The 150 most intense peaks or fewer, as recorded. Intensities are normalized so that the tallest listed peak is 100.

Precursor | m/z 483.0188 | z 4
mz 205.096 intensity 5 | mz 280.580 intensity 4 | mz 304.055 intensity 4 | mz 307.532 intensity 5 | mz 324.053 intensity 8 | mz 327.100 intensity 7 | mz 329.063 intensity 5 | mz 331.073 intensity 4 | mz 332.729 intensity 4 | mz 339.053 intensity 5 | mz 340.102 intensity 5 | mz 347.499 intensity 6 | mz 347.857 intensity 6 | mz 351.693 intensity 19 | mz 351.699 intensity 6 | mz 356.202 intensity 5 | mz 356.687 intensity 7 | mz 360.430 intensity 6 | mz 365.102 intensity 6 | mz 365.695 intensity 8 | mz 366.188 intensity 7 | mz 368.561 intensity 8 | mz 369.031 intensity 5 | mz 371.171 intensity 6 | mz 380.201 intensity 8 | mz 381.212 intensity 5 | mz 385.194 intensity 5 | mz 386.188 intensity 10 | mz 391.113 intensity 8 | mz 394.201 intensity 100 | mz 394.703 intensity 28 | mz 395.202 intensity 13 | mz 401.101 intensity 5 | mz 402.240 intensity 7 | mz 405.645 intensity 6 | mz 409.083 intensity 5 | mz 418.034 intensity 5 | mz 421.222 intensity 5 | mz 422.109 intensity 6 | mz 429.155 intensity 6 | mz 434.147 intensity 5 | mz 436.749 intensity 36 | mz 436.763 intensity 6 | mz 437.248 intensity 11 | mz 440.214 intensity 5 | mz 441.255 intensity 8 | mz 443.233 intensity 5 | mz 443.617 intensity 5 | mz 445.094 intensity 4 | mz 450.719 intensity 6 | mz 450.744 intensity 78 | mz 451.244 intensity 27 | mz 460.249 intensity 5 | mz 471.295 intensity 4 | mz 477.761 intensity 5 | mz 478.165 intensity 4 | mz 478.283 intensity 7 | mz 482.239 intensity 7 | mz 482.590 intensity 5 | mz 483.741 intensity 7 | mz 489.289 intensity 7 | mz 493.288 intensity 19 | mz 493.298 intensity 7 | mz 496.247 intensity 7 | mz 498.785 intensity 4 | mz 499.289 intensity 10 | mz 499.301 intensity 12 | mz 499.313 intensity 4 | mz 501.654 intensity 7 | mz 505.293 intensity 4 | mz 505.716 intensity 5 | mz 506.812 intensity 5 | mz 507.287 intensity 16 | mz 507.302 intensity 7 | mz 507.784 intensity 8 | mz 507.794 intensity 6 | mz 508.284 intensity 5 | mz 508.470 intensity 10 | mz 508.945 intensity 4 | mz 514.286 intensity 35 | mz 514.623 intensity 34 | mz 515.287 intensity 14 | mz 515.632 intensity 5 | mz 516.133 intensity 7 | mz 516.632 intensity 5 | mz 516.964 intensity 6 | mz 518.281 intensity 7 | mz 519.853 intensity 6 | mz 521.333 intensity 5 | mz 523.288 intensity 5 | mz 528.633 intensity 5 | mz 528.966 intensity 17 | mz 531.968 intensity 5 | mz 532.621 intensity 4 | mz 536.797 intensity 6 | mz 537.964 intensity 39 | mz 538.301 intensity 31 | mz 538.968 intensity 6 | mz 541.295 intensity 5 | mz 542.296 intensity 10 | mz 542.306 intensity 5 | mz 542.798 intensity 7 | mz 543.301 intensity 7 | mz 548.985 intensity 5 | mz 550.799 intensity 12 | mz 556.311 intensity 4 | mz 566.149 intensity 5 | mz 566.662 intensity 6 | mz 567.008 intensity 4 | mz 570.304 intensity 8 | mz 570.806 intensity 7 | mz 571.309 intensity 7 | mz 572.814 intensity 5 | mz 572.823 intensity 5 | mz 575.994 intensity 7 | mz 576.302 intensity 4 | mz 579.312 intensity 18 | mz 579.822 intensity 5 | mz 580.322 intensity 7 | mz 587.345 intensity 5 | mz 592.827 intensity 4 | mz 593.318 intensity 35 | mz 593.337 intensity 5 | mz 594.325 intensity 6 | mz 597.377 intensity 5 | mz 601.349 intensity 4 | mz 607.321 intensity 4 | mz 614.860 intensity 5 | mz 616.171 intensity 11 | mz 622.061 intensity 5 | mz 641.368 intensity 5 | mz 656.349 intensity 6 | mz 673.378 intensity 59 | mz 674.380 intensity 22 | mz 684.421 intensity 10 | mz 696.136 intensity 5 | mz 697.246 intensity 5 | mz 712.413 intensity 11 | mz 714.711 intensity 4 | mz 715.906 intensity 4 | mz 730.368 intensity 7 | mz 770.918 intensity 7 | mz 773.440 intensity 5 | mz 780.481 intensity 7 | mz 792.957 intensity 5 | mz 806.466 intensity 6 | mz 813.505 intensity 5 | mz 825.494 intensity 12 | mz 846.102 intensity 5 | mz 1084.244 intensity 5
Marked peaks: 205.096 (y1), 356.202 (QRA internal), 356.687 (b6-H2O(2+)), 365.695 (b6(2+)), 385.194 (b7-H2O(2+)), 394.201 (b7(2+)), 394.703 (b7(2+) M+1), 395.202 (b7(2+) M+2), 441.255 (GVQR internal), 450.744 (b8(2+)), 451.244 (b8(2+) M+1), 478.283 (b4), 507.287 (b9(2+)), 507.784 (b9(2+) M+1), 508.284 (b9(2+) M+2), 514.286 (b14(3+)), 514.623 (b14(3+) M+1), 537.964 (b15(3+)), 538.301 (b15(3+) M+1), 542.296 (b10-NH3(2+)), 542.798 (b10-NH3(2+) M+1), 543.301 (b10-NH3(2+) M+2), 550.799 (b10(2+)), 570.304 (b11-H2O(2+)), 570.806 (b11-H2O(2+) M+1), 571.309 (b11-H2O(2+) M+2), 579.312 (b11(2+)), 593.318 (b5), 594.325 (b5 M+1), 656.349 (y5-NH3), 673.378 (y5), 674.380 (y5 M+1), 730.368 (b6), 770.918 (b14(2+))
Putative peptide: RHLADHGLLSGVQRAIW
Confidence: 99%
Competing matches: nothing close
Modified residues: none
Formula: C86H137N29O22
Precursor error: -1.7 ppm
From protein: Small ribosomal subunit protein uS14m (Mrps14, Q9CR88)
Location: 112-128
Measured neutral mass: 1928.046 Da

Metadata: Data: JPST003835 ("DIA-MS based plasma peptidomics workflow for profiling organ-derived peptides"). Sample from Mus musculus. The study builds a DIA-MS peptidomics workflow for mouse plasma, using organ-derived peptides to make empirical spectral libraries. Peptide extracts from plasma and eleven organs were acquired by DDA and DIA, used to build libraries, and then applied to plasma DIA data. Experimental condition: material: kidney; extract: endogenous peptide extract. Take into account that no protease digestion was applied to these peptides. Instrument = timsTOF HT.